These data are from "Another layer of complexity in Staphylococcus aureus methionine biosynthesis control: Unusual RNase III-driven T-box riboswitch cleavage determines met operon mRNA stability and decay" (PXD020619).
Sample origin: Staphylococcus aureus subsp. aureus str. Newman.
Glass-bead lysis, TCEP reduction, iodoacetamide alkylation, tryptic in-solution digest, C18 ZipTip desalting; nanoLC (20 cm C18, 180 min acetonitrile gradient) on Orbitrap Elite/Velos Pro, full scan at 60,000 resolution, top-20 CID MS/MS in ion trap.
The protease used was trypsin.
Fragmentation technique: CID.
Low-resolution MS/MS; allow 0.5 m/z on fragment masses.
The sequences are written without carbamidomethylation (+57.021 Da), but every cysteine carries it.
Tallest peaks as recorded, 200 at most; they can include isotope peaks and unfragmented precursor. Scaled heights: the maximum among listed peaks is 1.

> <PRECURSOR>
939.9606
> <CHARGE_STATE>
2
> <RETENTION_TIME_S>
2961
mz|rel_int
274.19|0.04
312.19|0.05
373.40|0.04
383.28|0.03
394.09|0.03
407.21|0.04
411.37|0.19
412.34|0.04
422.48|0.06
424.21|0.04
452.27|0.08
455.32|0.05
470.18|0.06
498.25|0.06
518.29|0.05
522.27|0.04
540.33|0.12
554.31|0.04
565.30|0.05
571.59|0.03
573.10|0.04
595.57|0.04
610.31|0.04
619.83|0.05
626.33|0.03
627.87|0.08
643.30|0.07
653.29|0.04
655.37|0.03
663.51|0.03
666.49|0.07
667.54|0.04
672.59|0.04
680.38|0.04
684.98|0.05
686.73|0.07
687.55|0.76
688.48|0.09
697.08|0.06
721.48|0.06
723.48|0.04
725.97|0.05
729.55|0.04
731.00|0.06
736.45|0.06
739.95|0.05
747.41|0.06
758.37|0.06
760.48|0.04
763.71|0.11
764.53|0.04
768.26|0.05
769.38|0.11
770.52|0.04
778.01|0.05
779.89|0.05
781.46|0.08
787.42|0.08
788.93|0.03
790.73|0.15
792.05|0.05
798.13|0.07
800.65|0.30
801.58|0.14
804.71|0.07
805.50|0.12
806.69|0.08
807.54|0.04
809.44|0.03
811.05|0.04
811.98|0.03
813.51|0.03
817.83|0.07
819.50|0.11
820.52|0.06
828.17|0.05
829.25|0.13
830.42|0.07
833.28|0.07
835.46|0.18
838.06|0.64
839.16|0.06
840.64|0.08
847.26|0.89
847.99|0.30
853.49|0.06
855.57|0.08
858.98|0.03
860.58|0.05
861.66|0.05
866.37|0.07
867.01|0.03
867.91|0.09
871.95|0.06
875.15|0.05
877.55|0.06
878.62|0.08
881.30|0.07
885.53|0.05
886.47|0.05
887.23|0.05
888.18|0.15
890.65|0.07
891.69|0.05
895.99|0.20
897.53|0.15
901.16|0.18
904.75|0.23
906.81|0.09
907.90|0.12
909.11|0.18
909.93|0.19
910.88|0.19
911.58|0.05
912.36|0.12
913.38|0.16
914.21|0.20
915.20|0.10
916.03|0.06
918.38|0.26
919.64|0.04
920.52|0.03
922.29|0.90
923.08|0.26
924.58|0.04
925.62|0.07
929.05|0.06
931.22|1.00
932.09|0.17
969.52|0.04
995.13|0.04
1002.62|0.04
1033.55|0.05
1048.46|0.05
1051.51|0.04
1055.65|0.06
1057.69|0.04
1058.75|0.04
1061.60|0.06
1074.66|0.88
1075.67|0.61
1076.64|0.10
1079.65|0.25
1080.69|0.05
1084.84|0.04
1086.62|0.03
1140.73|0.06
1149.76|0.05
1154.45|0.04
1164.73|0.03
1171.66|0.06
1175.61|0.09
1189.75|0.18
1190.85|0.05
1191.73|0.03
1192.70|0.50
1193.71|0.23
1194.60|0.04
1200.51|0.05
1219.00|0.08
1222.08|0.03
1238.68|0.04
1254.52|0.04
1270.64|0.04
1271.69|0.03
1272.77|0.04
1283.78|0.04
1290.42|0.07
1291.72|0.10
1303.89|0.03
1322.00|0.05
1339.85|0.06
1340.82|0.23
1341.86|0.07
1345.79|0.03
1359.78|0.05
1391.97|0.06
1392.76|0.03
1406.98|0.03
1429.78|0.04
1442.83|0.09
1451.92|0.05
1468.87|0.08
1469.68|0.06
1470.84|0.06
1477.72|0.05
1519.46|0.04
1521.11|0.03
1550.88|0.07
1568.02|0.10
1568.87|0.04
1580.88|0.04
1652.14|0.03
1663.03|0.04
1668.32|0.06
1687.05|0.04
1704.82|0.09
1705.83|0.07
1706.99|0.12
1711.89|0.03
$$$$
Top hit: ADLTSTTDHHIFEVHR
Confidence: 99%
Mods: none
Elemental formula: C81H123N25O27
Calculated mass: 1877.9020 Da
Mass error: +2.5 ppm
Bonds covered: 11 of 15
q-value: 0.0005
From protein: Capsular polysaccharide synthesis enzyme CapF (capF, A0A0H3KDF0)
Position in protein: 18-33
Organism: Staphylococcus aureus
Order taken from the database: T4-T7
Assignments:
373.40,a4
383.28,b4-18
411.37,y3
412.34,y3 isotope
540.33,y4
687.55,y5
688.48,y5 isotope
787.42,b8-18
790.73,y13^2+
800.65,y6
801.58,y6 isotope
805.50,b8
838.06,y14-18^2+
847.26,y14^2+
904.75,y15^2+
919.64,y7-18
924.58,b9-18
931.22,p-18^2+
1057.69,y8-17
1061.60,b10-18
1074.66,y8
1075.67,y8 isotope
1079.65,b10
1080.69,b10 isotope
1189.75,y9
1190.85,y9 isotope
1192.70,b11
1193.71,b11 isotope
1272.77,y10-18
1339.85,b12
1468.87,b13
1469.68,b13 isotope
1568.02,b14
1568.87,b14 isotope
1704.82,b15
1705.83,b15 isotope